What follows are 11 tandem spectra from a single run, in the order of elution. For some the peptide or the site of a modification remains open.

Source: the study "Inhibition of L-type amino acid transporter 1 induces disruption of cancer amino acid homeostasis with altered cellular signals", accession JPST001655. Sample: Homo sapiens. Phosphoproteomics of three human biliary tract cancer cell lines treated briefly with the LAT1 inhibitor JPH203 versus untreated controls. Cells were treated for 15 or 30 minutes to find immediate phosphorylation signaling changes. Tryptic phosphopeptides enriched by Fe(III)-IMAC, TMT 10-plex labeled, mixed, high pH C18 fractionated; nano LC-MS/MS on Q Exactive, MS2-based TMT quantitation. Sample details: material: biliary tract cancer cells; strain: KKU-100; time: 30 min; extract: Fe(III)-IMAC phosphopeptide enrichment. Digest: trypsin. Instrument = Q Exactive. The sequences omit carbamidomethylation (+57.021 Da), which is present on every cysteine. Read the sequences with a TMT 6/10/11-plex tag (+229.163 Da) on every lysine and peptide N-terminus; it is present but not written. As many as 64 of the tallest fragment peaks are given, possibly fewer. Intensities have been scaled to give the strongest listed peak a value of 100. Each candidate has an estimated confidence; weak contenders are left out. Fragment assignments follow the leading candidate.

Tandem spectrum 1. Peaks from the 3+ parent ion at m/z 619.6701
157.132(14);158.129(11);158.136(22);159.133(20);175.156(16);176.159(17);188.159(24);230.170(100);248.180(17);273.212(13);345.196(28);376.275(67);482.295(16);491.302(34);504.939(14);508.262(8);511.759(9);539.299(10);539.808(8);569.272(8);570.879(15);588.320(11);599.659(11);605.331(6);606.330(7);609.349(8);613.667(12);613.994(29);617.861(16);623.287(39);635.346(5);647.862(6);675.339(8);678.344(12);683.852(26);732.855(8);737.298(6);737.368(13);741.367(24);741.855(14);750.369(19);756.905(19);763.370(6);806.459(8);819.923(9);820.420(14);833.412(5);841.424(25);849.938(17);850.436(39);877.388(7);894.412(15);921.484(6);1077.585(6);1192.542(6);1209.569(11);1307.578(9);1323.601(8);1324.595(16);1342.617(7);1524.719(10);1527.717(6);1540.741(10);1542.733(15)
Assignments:
- y1, 376.275
- y2, 491.302
- y3, 606.330
- y4(2+), 482.295
- y5(2+), 539.808
- y6(2+), 617.861
- y8(2+), 756.905
- y8(3+), 504.939
- b1, 345.196
- b2, 508.262
- b3, 623.287
- b5, 894.412
- b7(2+), 683.852
- b8(2+), 741.367
- y3-18, 588.320
- y6-17(2+), 609.349
- b5-17, 877.388
- b7-17(2+), 675.339
- b8-17(2+), 732.855
- precursor-18(3+), 613.667
- precursor-17(3+), 613.994
- whole tag, 230.170
Candidates:
1. DYDRDKDDK - 99%
Theoretical neutral mass: 1855.9884 Da
Precursor mass error: +0.0 ppm
Intensity explained: 49%
Backbone bonds with an ion: 8 of 8
Residues the ladder does not order: none

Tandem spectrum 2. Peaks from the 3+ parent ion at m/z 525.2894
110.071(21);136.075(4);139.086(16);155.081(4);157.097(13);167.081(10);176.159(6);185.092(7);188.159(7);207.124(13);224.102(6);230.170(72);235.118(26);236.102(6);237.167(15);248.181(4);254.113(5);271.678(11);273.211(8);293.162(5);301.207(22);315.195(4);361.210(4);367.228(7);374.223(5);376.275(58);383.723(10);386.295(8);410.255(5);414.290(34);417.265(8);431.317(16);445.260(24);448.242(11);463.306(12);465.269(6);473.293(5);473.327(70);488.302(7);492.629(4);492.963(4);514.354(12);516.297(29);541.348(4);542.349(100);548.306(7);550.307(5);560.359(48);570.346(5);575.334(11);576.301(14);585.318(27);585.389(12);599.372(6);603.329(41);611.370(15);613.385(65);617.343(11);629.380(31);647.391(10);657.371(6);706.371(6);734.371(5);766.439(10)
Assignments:
- y1, 376.275
- y2, 463.306
- y3, 560.359
- b1, 301.207
- b2, 414.290
- b3, 542.349
- b4, 613.385
- y3-18(2+), 271.678
- y4-98, 629.380
- y4-98(2+), 315.195
- y5-98, 766.439
- y5-98(2+), 383.723
- a1, 273.211
- a2, 386.295
- a3, 514.354
- a4, 585.389
- precursor-98(3+), 492.629
- int PS-28, 157.097
- int PS-18, 167.081
- int PS, 185.092
- int PH-28, 207.124
- int PH, 235.118
- H immonium, 110.071
- whole tag, 230.170
- precursor-98(3+)+i, 492.963
Candidates:
1. ALQAPHS(ph)PSK - 99%
Theoretical neutral mass: 1572.8431 Da
Precursor mass error: +2.1 ppm
Intensity explained: 58%
Backbone bonds with an ion: 7 of 9
Residues the ladder does not order: P5-S7

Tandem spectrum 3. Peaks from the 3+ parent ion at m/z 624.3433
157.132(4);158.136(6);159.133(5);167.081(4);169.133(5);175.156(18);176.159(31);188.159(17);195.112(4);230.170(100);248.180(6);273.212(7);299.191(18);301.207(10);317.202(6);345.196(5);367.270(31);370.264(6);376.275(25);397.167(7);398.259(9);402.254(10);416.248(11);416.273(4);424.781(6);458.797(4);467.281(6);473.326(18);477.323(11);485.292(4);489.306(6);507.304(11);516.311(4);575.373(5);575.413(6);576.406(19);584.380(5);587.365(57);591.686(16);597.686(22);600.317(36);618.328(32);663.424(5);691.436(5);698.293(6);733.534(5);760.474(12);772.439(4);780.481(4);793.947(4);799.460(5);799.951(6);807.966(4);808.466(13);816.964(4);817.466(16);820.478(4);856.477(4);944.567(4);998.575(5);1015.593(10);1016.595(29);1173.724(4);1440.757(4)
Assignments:
- y1, 376.275
- y2, 733.534
- y2(2+), 367.270
- y3(2+), 424.781
- y4(2+), 489.306
- y6, 1173.724
- y6(2+), 587.365
- b1, 317.202
- b2, 416.273
- b4, 698.293
- b2-18, 398.259
- b3-98, 485.292
- b4-98, 600.317
- precursor-98(3+), 591.686
- precursor-18(3+), 618.328
- whole tag, 230.170
Candidates:
1. SVS(ph)DPVEDKK - 80%
2. S(ph)VSDPVEDKK - 20%
Localization is not certain.

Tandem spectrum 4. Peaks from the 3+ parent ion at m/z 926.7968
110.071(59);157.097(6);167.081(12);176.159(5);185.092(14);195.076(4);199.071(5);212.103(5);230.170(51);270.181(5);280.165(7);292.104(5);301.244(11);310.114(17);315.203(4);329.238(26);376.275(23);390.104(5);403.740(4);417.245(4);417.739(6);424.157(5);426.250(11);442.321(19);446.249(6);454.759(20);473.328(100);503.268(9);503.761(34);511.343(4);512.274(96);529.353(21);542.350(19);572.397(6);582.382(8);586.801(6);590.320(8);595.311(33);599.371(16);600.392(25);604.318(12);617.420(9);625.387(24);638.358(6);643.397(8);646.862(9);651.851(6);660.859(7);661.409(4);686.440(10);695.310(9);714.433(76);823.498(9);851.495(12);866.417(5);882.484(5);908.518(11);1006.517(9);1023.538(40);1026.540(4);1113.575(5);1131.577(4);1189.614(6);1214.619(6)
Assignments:
- y1, 376.275
- y2, 473.328
- b1, 329.238
- b2, 442.321
- b3, 529.353
- b4, 600.392
- b5, 714.433
- b6, 851.495
- b6(2+), 426.250
- b7, 908.518
- b7(2+), 454.759
- b8, 1023.538
- b8(2+), 512.274
- b10(2+), 604.318
- b11(2+), 660.859
- y3-98, 542.350
- y4-98, 643.397
- y9-98, 1131.577
- b3-18, 511.343
- b4-18, 582.382
- b6-18(2+), 417.245
- b6-17(2+), 417.739
- b7-17(2+), 446.249
- b8-17, 1006.517
- b8-18(2+), 503.268
- b8-17(2+), 503.761
- b10-18, 1189.614
- b10-18(2+), 595.311
- b11-18(2+), 651.851
- a1, 301.244
- a4, 572.397
- a5, 686.440
- a6, 823.498
- int PS-28, 157.097
- int PS-18, 167.081
- int PS, 185.092
- int HGD, 310.114
- int NHGD, 424.157
- H immonium, 110.071
- whole tag, 230.170
Candidates:
1. VLSANHGDPSIQTSGSEQTS(ph)PK - 85%
Theoretical neutral mass: 2777.3639 Da
Precursor mass error: +1.7 ppm
Intensity explained: 84%
Backbone bonds with an ion: 12 of 21
Residues the ladder does not order: P9-S10, Q12-S20

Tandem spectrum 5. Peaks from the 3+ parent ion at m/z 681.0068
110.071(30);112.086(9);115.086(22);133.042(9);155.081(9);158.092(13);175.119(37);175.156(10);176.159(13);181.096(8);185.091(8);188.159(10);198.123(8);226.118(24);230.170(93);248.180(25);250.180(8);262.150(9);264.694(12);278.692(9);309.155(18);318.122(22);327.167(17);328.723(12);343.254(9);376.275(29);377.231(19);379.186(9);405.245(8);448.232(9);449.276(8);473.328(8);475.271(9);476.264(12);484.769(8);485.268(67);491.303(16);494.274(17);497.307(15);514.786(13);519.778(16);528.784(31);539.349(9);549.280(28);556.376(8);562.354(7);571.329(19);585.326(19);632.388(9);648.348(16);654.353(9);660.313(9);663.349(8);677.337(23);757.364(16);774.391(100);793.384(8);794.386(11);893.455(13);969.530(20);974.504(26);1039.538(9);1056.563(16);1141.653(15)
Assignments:
- y1, 175.119
- y3, 448.232
- y4, 549.280
- y5, 677.337
- y6, 774.391
- y8, 974.504
- b1, 343.254
- b2(2+), 250.180
- b3, 556.376
- b3(2+), 278.692
- y1-17, 158.092
- y2-17, 318.122
- y5-17, 660.313
- y6-17, 757.364
- y6-17(2+), 379.186
- b3-17, 539.349
- b5-98(2+), 377.231
- b7-98, 969.530
- b7-98(2+), 485.268
- b8-98, 1056.563
- b8-98(2+), 528.784
- b9-98(2+), 585.326
- precursor-98(3+), 648.348
- int PQ-28, 198.123
- int PQ, 226.118
- int PQT-18, 309.155
- int PQT, 327.167
- R-17 immonium, 112.086
- C(cam) immonium, 133.042
- whole tag, 230.170
Candidates:
1. LRGQS(ph)TDSLPQTICR - 90%
2. LRGQST(ph)DSLPQTICR - 5%
Localization is not certain.
Theoretical neutral mass: 2040.0026 Da
Precursor mass error: -2.0 ppm
Intensity explained: 62%
Backbone bonds with an ion: 9 of 14
Residues the ladder does not order: Q4-D7, S8-L9, I13-C14

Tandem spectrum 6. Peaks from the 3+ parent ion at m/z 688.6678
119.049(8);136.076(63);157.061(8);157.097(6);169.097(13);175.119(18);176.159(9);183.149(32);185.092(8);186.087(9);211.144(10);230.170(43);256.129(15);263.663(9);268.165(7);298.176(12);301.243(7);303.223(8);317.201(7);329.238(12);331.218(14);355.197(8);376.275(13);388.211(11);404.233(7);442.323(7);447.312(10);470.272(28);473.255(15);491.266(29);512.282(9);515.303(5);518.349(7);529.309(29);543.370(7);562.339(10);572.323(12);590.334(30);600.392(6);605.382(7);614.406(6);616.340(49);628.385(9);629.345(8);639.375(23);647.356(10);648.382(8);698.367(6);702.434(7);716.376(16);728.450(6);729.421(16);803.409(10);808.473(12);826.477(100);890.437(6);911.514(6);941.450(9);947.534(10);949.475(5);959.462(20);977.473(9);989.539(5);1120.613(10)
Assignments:
- y1, 175.119
- y5, 529.309
- y6, 616.340
- y7, 729.421
- y8, 826.477
- y9, 989.539
- b1, 317.201
- b2, 404.233
- b3, 491.266
- b4, 590.334
- b5, 647.356
- y5-17, 512.282
- y8-18, 808.473
- b3-18, 473.255
- b4-18, 572.323
- b5-18, 629.345
- b6-98, 716.376
- b7-98, 803.409
- b8-98, 890.437
- b9-98, 977.473
- a4, 562.339
- int VG, 157.097
- int PA, 169.097
- int PI-28, 183.149
- int SP, 185.092
- int PI, 211.144
- int SPA, 256.129
- int PAV, 268.165
- int PIS, 298.176
- int SPAV, 355.197
- Y immonium, 136.076
- whole tag, 230.170
Candidates:
1. SSSVGS(ph)SSSYPISPAVSR - 75%
2. SSSVGSS(ph)SSYPISPAVSR - 20%
Localization is not certain.

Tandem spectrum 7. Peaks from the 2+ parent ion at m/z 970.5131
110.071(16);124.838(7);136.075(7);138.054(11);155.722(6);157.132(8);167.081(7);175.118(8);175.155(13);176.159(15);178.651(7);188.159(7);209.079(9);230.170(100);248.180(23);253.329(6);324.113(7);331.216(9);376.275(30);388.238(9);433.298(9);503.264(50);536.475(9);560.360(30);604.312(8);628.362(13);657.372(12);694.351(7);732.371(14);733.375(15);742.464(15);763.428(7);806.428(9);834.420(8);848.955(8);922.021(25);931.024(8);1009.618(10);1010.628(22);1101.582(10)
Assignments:
- y1, 376.275
- y3, 560.360
- b2, 388.238
- b3, 503.264
- b4, 604.312
- b5, 732.371
- y5-98, 742.464
- y8-98, 1009.618
- whole tag, 230.170
Candidates:
1. GTDTQTPAVLS(ph)PSK - 98%
Theoretical neutral mass: 1939.0069 Da
Precursor mass error: +2.4 ppm
Intensity explained: 45%
Backbone bonds with an ion: 6 of 13
Residues the ladder does not order: G1-T2, T6-S11, P12-S13

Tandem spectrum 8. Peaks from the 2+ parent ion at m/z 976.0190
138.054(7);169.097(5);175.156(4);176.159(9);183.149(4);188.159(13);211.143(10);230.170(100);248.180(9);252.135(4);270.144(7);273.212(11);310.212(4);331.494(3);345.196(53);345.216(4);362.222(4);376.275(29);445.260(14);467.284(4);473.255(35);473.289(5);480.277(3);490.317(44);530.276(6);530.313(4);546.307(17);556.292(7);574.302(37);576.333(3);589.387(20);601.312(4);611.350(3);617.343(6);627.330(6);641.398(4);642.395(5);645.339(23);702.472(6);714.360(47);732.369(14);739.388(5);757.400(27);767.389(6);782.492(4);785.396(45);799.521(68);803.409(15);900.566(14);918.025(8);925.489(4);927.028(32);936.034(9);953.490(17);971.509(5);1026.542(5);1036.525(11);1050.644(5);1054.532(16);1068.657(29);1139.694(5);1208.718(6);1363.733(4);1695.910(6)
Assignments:
- y1, 376.275
- y2, 490.317
- y3, 589.387
- y4, 702.472
- y5, 799.521
- y6, 900.566
- y8, 1068.657
- y9, 1139.694
- b1, 345.196
- b2, 473.255
- b3, 574.302
- b4, 645.339
- y2-17, 473.289
- y5-17, 782.492
- y8-18, 1050.644
- y10-98, 1208.718
- b3-18, 556.292
- b4-18, 627.330
- b5-98, 714.360
- b6-98, 785.396
- b8-98, 953.490
- b9-98, 1054.532
- b12-98, 1363.733
- a2, 445.260
- a3, 546.307
- a4, 617.343
- precursor-98(2+), 927.028
- int AP, 169.097
- int PL-28, 183.149
- int PL, 211.143
- int PAT-18, 252.135
- int PAT, 270.144
- int PLV, 310.212
- int PATPL, 480.277
- whole tag, 230.170
Candidates:
1. DQTAS(ph)APATPLVNK - 95%
Theoretical neutral mass: 1950.0229 Da
Precursor mass error: +0.3 ppm
Intensity explained: 78%
Backbone bonds with an ion: 12 of 13
Residues the ladder does not order: P7-A8

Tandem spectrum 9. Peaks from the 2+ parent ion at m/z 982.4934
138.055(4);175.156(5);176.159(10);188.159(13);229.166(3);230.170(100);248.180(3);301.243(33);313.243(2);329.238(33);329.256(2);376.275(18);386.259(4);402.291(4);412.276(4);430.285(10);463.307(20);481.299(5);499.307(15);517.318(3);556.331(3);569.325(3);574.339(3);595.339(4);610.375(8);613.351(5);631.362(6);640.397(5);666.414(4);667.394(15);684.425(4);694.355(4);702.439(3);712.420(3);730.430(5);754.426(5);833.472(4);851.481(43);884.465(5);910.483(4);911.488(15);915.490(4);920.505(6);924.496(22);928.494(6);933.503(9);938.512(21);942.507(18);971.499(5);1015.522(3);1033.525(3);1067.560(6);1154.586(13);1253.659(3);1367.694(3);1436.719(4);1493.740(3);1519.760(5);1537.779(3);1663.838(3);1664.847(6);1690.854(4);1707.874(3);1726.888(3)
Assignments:
- y1, 376.275
- y2, 463.307
- y3, 610.375
- y4, 667.394
- y5, 754.426
- y6, 851.481
- y7, 938.512
- y8, 1067.560
- y9, 1154.586
- y10, 1253.659
- y12, 1367.694
- b1, 329.238
- b2, 430.285
- y6-18, 833.472
- y7-18, 920.505
- y13-98, 1436.719
- y14-98, 1537.779
- b2-18, 412.276
- b3-98, 499.307
- b4-98, 556.331
- b5-98, 613.351
- b6-98, 712.420
- b8-98, 928.494
- b9-98, 1015.522
- a1, 301.243
- a2, 402.291
- precursor-98(2+), 933.503
- whole tag, 230.170
Candidates:
1. VTS(ph)GGVSESPSGFSK - 50%
2. VTSGGVS(ph)ESPSGFSK - 45%
Localization is not certain.

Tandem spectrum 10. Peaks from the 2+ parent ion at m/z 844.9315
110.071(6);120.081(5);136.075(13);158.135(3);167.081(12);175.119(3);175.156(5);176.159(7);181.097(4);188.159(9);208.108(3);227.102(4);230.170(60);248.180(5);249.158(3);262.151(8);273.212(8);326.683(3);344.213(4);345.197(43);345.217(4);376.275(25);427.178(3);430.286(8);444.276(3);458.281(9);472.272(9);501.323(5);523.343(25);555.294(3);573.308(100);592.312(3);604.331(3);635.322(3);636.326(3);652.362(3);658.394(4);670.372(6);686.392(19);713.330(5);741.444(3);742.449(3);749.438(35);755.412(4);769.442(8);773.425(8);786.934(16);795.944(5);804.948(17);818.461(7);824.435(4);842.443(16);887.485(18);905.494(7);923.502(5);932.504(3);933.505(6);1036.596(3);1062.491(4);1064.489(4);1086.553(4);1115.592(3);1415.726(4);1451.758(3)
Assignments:
- y1, 376.275
- y2, 523.343
- y4, 749.438
- b1, 345.197
- b2, 458.281
- b3, 573.308
- b4, 686.392
- b5, 773.425
- y5-98, 818.461
- y6-98, 905.494
- b3-18, 555.294
- b5-18, 755.412
- b6-98, 842.443
- a2, 430.286
- a4, 658.394
- precursor-98(2+), 795.944
- int PE, 227.102
- F immonium, 120.081
- whole tag, 230.170
Candidates:
1. DIDISS(ph)PEFK - 99%
Theoretical neutral mass: 1687.8476 Da
Precursor mass error: +0.5 ppm
Intensity explained: 60%
Backbone bonds with an ion: 8 of 9
Residues the ladder does not order: P7-E8

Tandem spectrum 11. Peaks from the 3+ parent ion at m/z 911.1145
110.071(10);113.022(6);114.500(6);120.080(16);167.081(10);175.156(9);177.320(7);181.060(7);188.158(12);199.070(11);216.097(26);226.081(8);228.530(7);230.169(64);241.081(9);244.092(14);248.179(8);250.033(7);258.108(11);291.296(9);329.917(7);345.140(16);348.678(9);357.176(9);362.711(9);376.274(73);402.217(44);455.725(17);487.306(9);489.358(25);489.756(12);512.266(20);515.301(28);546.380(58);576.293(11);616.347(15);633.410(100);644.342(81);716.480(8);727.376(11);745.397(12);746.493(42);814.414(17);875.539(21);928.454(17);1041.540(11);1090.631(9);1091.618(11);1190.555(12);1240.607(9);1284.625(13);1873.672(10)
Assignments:
- y1, 376.274
- y2, 489.358
- y3, 546.380
- y4, 633.410
- y5, 746.493
- y6, 875.539
- y8, 1090.631
- b2, 402.217
- b3, 515.301
- b4, 644.342
- b5, 745.397
- b5-18, 727.376
- b6-98, 814.414
- b7-98, 928.454
- b8-98, 1041.540
- b10-98, 1284.625
- a3, 487.306
- a4, 616.347
- int QS, 216.097
- int QD, 244.092
- int QE, 258.108
- int SQE, 345.140
- int LQD, 357.176
- whole tag, 230.169
Candidates:
1. GDLETS(ph)NLQDMQSQEISGLK - 95%
Theoretical neutral mass: 2730.3189 Da
Precursor mass error: +1.0 ppm
Intensity explained: 73%
Backbone bonds with an ion: 11 of 19
Residues the ladder does not order: G1-D2, S6-Q12, S13-Q14